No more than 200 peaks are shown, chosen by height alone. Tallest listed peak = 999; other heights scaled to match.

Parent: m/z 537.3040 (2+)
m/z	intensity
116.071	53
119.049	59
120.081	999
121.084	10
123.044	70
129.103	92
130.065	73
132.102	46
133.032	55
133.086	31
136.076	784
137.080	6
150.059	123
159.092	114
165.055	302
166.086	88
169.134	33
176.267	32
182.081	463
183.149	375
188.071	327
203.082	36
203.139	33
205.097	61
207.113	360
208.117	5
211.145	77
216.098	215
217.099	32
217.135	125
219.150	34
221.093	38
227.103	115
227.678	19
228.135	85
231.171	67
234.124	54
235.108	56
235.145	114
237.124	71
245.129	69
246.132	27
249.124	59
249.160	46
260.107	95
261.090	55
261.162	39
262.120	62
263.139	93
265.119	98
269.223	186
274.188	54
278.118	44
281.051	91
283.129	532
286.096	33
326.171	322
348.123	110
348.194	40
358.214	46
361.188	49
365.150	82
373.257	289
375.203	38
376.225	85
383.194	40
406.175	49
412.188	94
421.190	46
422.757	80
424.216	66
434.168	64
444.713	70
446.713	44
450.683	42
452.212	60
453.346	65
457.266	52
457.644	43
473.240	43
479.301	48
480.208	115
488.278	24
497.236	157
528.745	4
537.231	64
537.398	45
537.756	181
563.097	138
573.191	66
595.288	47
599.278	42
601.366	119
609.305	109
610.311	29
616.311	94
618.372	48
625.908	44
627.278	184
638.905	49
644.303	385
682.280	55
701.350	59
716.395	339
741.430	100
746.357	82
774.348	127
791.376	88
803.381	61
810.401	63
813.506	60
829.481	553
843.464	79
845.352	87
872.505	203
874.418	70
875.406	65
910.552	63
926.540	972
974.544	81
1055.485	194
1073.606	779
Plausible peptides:
- FPLDLDVRV [very high]
PTMs: none
Precursor mass error: +1.6 ppm
Backbone bonds with an ion: 7 of 8
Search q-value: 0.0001
Taxon: Homo sapiens
Measured neutral mass: 1072.593 Da
Residues whose order the peaks leave open: R8-V9
Explained peaks:
120.081	immonium F
121.084	immonium F M+1
217.135	a2
245.129	b2
246.132	b2 M+1
274.188	y2
326.171	internal-PLD
358.214	b3
373.257	y3
473.240	b4
488.278	y4
601.366	y5
701.350	b6
716.395	y6
829.481	y7
926.540	y8
1073.606	precursor

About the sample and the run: Sample: Homo sapiens. Conditions of this sample: material: primary tumor tissue (colon); clinical group: colorectal adenocarcinoma; extract: HLA class I peptides (W6/32 immunoprecipitation). No enzymatic digestion preceded the measurement of these peptides. Tandem mass spectra were obtained on Orbitrap Ascend.